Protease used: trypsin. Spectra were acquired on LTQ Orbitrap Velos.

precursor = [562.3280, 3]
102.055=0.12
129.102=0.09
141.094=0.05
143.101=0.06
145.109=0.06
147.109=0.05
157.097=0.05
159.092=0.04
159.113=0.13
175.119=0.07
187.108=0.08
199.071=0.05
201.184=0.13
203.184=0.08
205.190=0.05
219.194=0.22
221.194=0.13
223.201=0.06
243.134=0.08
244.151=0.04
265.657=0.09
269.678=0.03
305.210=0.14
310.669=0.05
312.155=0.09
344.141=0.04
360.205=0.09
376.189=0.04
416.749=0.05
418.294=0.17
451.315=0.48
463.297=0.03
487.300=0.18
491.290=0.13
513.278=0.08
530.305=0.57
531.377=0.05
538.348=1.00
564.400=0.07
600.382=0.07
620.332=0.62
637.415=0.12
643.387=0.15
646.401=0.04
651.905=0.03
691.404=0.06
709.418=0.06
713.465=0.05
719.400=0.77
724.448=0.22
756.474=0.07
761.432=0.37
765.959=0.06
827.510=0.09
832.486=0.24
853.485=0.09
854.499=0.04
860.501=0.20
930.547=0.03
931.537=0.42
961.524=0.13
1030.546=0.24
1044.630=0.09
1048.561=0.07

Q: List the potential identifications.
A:
#1 (itraq8)-WEVLESVSK(itraq8), confident, 99%

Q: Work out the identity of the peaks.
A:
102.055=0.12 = imm. E
129.102=0.09 = unassigned
141.094=0.05 = unassigned
143.101=0.06 = unassigned
145.109=0.06 = unassigned
147.109=0.05 = unassigned
157.097=0.05 = unassigned
159.092=0.04 = imm. W
159.113=0.13 = int. SV-CO
175.119=0.07 = unassigned
187.108=0.08 = int. SV
199.071=0.05 = unassigned
201.184=0.13 = unassigned
203.184=0.08 = unassigned
205.190=0.05 = unassigned
219.194=0.22 = unassigned
221.194=0.13 = unassigned
223.201=0.06 = unassigned
243.134=0.08 = int. LE
244.151=0.04 = unassigned
265.657=0.09 = unassigned
269.678=0.03 = y2++
305.210=0.14 = intact tag
310.669=0.05 = unassigned
312.155=0.09 = unassigned
344.141=0.04 = unassigned
360.205=0.09 = unassigned
376.189=0.04 = unassigned
416.749=0.05 = unassigned
418.294=0.17 = unassigned
451.315=0.48 = y1
463.297=0.03 = a1
487.300=0.18 = unassigned
491.290=0.13 = b1
513.278=0.08 = unassigned
530.305=0.57 = unassigned
531.377=0.05 = unassigned
538.348=1.00 = y2
564.400=0.07 = unassigned
600.382=0.07 = unassigned
620.332=0.62 = b2
637.415=0.12 = y3
643.387=0.15 = unassigned
646.401=0.04 = unassigned
651.905=0.03 = unassigned
691.404=0.06 = a3
709.418=0.06 = unassigned
713.465=0.05 = unassigned
719.400=0.77 = b3
724.448=0.22 = y4
756.474=0.07 = unassigned
761.432=0.37 = unassigned
765.959=0.06 = unassigned
827.510=0.09 = unassigned
832.486=0.24 = b4
853.485=0.09 = y5
854.499=0.04 = unassigned
860.501=0.20 = unassigned
930.547=0.03 = unassigned
931.537=0.42 = unassigned
961.524=0.13 = b5
1030.546=0.24 = b6-H2O
1044.630=0.09 = unassigned
1048.561=0.07 = b6

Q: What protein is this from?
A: 1-deoxy-D-xylulose-5-phosphate synthase (DXS, B7S452), residues 82 to 90.

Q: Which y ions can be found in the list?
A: y1, y2, y3, y4 and y5.

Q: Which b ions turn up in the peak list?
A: b1, b2, b3, b4, b5 and b6.